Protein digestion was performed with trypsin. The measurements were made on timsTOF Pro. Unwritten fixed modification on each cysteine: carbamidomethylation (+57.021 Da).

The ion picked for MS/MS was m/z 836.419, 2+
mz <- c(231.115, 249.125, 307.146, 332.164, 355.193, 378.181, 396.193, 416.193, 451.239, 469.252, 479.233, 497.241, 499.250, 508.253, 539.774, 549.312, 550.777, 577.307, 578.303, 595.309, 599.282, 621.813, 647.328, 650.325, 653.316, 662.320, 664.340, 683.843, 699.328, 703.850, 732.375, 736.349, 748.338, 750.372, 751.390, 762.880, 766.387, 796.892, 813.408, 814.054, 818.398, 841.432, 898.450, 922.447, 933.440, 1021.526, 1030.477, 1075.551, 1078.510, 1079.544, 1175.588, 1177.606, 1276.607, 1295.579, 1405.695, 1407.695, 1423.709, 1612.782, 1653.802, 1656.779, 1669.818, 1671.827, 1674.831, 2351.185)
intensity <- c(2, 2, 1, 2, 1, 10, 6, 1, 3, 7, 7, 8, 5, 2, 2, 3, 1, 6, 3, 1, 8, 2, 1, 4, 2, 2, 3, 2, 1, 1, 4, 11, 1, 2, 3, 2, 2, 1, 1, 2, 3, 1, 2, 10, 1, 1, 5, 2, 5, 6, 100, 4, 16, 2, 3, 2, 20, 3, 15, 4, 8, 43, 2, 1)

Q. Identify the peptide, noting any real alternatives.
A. FTFTPGVSVHSYAMK (0.99)

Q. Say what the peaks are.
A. {"y5": 599.28, "y6": 736.35, "y8": 922.45, "y9": 1021.53, "y10²⁺": 539.77, "y11": 1175.59, "y13": 1423.71, "y14²⁺": 762.88, "b2": 249.13, "b3": 396.19, "b4": 497.24, "b7": 750.37, "b12²⁺": 662.32, "y3-NH3": 332.16, "y7-NH3": 818.40, "y13-H2O": 1405.70, "y13-NH3²⁺": 703.85, "b2-H2O": 231.12, "b3-H2O": 378.18, "b4-H2O": 479.23, "b7-H2O": 732.38, "b12-H2O²⁺": 653.32, "precursor": 1671.83, "int PGVSVH": 577.31}

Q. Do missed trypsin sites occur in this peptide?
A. None were missed.

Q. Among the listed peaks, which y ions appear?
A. y5, y6, y8, y9, y10, y11, y13 and y14.

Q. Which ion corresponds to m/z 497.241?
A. That peak, m/z 497.241, is b4: the first 4 residues (FTFT), charge 1+.

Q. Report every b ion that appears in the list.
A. b2, b3, b4, b7 and b12.